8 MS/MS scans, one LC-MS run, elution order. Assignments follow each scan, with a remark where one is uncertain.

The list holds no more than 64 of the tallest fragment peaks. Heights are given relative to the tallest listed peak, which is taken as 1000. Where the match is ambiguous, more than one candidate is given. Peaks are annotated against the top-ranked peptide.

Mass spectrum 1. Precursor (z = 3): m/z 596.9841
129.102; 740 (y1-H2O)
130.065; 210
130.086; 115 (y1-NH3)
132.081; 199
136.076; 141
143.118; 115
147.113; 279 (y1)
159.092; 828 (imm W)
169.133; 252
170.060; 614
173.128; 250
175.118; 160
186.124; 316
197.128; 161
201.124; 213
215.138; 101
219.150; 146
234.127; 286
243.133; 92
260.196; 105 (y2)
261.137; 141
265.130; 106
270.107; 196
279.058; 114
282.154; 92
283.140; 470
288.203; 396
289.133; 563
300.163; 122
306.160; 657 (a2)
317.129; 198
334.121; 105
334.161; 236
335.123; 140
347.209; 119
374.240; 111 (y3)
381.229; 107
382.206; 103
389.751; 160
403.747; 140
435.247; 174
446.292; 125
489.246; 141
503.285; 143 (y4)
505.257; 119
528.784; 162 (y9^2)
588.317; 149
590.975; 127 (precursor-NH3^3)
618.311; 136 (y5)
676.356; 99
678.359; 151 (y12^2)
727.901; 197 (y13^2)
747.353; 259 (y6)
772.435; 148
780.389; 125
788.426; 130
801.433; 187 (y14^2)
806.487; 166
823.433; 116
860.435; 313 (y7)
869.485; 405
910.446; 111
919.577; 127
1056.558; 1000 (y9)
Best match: WFVNGKPVIEDENIK as its M+1 isotope, 99%
Mods: none
Neutral mass: 1787.930 Da (M+1 peak)

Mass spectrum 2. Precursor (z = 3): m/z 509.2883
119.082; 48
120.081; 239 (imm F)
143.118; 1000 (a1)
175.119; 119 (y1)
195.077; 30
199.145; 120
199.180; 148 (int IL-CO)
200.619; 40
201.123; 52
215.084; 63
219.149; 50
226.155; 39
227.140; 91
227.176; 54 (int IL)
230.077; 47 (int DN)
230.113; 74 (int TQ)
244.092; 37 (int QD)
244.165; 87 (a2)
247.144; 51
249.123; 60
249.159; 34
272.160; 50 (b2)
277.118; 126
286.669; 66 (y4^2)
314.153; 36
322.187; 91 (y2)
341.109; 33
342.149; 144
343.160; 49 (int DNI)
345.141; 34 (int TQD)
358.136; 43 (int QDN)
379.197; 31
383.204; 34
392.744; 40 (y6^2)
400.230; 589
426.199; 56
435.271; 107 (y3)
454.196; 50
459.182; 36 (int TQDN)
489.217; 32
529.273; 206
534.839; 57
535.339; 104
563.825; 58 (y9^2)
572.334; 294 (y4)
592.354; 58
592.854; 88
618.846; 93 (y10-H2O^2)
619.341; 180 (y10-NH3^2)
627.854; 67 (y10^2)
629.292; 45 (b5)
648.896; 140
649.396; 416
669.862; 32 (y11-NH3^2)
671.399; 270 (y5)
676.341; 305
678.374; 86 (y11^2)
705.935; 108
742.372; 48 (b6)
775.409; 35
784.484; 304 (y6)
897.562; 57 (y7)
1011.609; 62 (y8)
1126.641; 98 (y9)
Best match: [Carbamidomethyl]-ITQDNILVHIFR, 85%
Mods: carbamidomethylation on the N-terminus
Neutral mass: 1524.843 Da

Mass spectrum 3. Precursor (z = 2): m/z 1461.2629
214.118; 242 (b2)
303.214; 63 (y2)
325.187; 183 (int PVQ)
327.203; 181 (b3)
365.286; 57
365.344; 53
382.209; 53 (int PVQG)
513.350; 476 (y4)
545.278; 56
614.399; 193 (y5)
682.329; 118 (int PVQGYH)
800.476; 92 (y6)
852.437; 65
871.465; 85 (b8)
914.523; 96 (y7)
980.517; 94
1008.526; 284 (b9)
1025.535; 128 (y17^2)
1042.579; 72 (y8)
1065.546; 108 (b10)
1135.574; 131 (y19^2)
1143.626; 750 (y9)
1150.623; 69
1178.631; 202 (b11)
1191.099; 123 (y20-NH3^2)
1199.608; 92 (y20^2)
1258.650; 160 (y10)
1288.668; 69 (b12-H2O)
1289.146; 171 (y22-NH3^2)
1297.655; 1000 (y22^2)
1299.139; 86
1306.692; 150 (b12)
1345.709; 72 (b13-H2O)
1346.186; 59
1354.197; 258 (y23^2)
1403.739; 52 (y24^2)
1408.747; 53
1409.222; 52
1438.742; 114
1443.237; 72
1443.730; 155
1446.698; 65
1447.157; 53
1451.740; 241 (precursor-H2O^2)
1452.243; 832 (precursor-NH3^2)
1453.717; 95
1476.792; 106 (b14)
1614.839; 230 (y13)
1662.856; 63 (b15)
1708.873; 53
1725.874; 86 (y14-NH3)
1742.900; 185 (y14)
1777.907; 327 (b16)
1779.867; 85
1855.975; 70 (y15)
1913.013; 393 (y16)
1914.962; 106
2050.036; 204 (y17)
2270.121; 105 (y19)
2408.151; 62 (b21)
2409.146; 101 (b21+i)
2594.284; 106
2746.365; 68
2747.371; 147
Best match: NVLPVQGYHGIQGLWDTQNWTPLKR as its M+1 isotope, 99%
Mods: none
Neutral mass: 2920.511 Da (M+1 peak)

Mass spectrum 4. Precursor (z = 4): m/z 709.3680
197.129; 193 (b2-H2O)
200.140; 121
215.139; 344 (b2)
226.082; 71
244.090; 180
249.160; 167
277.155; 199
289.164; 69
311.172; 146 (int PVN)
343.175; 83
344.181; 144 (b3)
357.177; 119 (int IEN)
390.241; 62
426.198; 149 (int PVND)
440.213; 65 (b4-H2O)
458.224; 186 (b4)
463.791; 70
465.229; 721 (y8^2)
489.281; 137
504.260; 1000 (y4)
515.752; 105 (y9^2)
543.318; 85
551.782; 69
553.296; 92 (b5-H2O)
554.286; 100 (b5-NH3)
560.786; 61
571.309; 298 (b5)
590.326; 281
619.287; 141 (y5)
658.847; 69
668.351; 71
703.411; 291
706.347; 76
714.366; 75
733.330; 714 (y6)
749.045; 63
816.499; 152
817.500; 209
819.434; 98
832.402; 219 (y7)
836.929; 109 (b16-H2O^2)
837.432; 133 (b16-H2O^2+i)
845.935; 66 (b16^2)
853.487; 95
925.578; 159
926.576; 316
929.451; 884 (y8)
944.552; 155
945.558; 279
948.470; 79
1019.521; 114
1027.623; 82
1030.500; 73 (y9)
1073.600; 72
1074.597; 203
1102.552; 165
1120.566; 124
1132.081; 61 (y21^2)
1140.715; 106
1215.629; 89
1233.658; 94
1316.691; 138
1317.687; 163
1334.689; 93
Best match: TIENLPEGLTAHLEATLTPVNDPTMR as its M+1 isotope, 90%
Mods: none
Neutral mass: 2833.443 Da (M+1 peak)

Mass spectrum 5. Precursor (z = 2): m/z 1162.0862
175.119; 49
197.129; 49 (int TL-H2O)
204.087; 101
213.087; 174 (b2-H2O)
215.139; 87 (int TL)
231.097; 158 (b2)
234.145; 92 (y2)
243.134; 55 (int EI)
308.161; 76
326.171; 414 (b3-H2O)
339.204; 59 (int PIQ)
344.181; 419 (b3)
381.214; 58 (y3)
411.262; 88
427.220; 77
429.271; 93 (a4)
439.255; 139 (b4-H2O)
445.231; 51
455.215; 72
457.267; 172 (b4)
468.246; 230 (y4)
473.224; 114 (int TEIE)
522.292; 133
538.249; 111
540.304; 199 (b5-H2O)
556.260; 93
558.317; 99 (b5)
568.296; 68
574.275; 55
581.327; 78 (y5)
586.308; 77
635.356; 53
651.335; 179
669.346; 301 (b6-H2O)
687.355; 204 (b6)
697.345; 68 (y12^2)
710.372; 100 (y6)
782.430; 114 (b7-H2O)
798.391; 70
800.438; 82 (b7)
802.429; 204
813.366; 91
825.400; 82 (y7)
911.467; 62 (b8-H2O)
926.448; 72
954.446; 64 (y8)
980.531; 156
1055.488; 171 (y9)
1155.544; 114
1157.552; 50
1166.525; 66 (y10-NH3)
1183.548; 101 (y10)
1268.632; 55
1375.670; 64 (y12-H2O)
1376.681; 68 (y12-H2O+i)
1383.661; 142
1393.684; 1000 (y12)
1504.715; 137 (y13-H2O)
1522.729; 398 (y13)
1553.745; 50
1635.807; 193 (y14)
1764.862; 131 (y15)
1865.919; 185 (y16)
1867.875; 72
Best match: ETLLTEIEPIQTEDEISFSK as its M+1 isotope, 99%
Mods: none
Neutral mass: 2322.158 Da (M+1 peak)

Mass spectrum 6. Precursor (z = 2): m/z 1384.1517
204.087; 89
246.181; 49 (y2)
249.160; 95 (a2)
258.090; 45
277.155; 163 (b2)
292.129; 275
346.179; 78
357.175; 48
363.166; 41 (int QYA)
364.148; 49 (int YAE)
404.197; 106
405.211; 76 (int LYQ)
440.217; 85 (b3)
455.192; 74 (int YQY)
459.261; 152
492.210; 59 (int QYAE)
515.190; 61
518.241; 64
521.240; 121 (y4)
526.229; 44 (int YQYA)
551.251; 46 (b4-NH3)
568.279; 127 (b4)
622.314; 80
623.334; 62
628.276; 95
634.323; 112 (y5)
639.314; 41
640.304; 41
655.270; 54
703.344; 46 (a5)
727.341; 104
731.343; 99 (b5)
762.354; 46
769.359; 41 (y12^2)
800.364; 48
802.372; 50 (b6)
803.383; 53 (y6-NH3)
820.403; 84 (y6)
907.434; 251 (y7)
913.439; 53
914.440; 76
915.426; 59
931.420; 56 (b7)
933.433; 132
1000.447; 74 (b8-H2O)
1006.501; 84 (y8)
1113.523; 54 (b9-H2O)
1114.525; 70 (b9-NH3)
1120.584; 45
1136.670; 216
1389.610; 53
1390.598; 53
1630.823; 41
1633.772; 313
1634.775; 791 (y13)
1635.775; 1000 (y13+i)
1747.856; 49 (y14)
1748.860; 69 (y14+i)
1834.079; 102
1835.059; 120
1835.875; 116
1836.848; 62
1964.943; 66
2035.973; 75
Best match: YLYQYAESIPC[Carbamidomethyl]EQ[Deamidated]LVSWLC[Carbamidomethyl]DVK as its M+2 isotope, 75%; alternatively YLYQYAESIPC[Carbamidomethyl]EQLVSWLC[Carbamidomethyl]DVK as its M+3 isotope, 15%
The 1 Da shift has two readings: isotope or deamidation.
Neutral mass: 2766.289 Da (M+2 peak)

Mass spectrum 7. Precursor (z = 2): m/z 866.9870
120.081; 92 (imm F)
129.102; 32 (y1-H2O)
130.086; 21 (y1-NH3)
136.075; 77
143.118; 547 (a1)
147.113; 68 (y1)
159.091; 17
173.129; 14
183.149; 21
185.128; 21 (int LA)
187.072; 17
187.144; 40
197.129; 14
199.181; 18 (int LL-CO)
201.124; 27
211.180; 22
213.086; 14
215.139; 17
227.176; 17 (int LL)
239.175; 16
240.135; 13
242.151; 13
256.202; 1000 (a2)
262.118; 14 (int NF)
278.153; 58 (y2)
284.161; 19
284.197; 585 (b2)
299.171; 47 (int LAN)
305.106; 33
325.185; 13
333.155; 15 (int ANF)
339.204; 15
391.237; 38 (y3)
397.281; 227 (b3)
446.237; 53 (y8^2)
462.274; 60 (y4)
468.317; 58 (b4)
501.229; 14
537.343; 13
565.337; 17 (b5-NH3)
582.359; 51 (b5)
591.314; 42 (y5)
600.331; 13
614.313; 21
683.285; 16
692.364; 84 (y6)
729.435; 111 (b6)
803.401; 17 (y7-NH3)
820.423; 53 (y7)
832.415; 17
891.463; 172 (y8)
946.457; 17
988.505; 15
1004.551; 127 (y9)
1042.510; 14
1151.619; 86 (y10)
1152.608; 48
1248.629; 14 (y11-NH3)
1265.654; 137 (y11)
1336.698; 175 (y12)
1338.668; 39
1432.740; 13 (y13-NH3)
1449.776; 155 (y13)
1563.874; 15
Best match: [Carbamidomethyl]-LLLANFLAQTEALMK, 65%
Neutral mass: 1731.959 Da

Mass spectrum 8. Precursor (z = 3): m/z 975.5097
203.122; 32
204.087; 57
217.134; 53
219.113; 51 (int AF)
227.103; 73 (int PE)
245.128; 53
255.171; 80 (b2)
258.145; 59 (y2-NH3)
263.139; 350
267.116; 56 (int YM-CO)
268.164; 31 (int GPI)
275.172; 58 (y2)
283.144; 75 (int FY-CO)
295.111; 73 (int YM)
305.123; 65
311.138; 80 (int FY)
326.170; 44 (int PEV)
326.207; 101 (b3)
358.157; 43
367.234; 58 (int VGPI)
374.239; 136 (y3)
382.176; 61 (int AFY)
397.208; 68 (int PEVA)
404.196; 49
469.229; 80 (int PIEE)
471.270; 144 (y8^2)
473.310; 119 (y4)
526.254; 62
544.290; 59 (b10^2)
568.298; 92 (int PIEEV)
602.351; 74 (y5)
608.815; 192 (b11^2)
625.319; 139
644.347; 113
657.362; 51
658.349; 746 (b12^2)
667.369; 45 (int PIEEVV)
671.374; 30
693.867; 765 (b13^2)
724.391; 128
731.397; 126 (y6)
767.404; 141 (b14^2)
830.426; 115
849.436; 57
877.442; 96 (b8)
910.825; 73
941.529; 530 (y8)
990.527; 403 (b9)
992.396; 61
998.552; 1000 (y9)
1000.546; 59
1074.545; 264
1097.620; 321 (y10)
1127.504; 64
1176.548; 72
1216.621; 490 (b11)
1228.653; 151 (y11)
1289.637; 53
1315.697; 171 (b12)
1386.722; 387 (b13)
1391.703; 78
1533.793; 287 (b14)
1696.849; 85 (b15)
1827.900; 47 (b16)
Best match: [Formyl]-ILAGELDHLPEVAFYMVGPIEEVVQK, 70%
Neutral mass: 2923.507 Da

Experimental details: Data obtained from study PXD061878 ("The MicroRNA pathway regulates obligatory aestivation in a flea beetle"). The origin of the sample is Psylliodes chrysocephalus. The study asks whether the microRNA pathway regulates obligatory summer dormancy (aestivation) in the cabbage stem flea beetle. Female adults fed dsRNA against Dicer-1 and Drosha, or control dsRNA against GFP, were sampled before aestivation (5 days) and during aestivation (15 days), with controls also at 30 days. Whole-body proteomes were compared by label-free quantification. The sample: material: whole body, adult females (pool of 4). Peptides were produced with trypsin as the protease. The peptide ions were fragmented by HCD; the mass spectrometer was Q Exactive.